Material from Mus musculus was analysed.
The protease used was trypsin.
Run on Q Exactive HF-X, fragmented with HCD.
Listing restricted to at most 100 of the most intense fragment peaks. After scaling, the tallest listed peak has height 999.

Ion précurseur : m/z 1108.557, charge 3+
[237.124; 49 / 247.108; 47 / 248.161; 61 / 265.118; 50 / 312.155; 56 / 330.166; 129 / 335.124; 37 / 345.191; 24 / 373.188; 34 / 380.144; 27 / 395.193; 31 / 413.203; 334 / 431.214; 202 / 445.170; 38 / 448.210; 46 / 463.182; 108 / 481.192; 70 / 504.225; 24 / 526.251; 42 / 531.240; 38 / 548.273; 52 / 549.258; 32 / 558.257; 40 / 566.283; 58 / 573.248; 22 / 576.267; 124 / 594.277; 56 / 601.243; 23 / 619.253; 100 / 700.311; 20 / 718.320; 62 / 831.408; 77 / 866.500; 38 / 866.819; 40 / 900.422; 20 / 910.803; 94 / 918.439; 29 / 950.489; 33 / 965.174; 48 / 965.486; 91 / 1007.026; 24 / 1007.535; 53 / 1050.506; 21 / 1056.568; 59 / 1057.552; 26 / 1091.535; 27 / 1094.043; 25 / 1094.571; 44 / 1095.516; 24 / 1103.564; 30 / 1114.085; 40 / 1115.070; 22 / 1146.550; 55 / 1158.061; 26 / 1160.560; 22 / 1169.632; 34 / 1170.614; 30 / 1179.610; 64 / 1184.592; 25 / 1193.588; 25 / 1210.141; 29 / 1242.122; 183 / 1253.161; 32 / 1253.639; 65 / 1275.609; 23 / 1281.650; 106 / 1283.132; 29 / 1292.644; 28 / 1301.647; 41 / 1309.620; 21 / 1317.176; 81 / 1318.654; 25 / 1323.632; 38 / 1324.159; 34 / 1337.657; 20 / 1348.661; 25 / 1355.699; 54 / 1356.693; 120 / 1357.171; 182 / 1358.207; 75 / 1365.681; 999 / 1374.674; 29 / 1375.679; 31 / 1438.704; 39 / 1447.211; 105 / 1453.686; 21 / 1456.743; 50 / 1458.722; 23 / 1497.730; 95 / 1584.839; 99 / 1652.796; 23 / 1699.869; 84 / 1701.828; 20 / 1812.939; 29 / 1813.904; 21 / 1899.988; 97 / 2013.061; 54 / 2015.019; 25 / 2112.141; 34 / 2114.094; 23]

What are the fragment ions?
248.161 y2 +TK | 526.251 y4 +YD | 1169.632 y9 | 1355.699 y11 +GE | 1456.743 y12 +T | 1584.839 y13 +K | 1699.869 y14 +D | 1812.939 y15 +I | 1899.988 y16 +S | 950.489 y16^2 | 2013.061 y17 +I | 1007.026 y17^2 | 2112.141 y18 +V | 1056.568 y18^2 | 1114.085 y19^2 +D | 1179.610 y20^2 +M | 1281.650 y22^2 +GF | 1317.176 y23^2 +A | 1365.681 y24^2 +P | 1447.211 y25^2 +Y | 1497.730 y26^2 +T | 330.166 b3 +TDI | 431.214 b4 +T | 594.277 b5 +Y | 1170.614 y20-H2O^2 | 1356.693 y24-H2O^2 | 1357.171 y24-NH3^2 | 1438.704 y25-NH3^2 | 312.155 b3-H2O | 413.203 b4-H2O | 576.267 b5-H2O | 566.283 a5 | 237.124 int TY-CO | 247.108 int TY-H2O | 265.118 int TY | 373.188 int PAGF | 380.144 int YDT | 504.225 int PAGFM | 619.253 int PAGFMD | 1007.535 y17^2 M+1

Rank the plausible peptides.
TDITYPAGFMDVISIDKTGENFRLIYDTK
Assignment confidence: near certain

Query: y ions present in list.
y2, y4, y9, y11, y12, y13, y14, y15, y16, y17, y18, y19, y20, y22, y23, y24, y25 and y26.

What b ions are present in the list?
b3, b4 and b5.

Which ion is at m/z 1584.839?
m/z 1584.839 is identified as y13, representing the last 13 residues (KTGENFRLIYDTK), charge 1+.